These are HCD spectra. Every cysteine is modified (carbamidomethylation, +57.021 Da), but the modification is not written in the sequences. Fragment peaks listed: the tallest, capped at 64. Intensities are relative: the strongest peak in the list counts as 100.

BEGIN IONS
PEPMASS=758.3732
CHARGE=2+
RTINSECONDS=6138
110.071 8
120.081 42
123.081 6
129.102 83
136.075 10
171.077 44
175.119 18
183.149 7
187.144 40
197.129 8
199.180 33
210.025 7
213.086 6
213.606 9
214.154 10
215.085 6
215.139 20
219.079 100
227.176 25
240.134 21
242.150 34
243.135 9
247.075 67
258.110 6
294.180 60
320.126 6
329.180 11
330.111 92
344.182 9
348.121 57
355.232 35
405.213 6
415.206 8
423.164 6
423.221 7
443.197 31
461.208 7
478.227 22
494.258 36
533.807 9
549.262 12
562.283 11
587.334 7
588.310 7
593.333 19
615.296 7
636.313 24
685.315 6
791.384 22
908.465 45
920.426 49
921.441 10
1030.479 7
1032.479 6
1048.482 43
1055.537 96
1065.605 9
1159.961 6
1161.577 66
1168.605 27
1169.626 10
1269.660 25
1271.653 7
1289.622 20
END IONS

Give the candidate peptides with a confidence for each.
* N[Deamidated]MTLFSDLVAEKF (prob. 99%)

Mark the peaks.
{"120.081": "imm. F", "187.144": "internal TL-CO", "197.129": "internal TL-H2O", "215.139": "internal TL", "219.079": "a2", "247.075": "b2", "294.180": "y2", "320.126": "a3", "329.180": "internal AEK", "330.111": "b3-H2O", "348.121": "b3", "405.213": "y3-H2O", "423.221": "y3", "443.197": "b4-H2O", "461.208": "b4", "494.258": "y4", "593.333": "y5", "908.465": "y8", "1055.537": "y9", "1168.605": "y10", "1269.660": "y11"}

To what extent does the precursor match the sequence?
The computed m/z is 758.3736; the error is therefore -0.6 ppm.

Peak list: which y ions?
y2, y3, y4, y5, y8, y9, y10 and y11.

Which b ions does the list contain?
b2, b3 and b4.

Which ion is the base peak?
The ion observed at m/z 219.079 is a2. It represents the first 2 residues (NM), charge 1+, minus CO.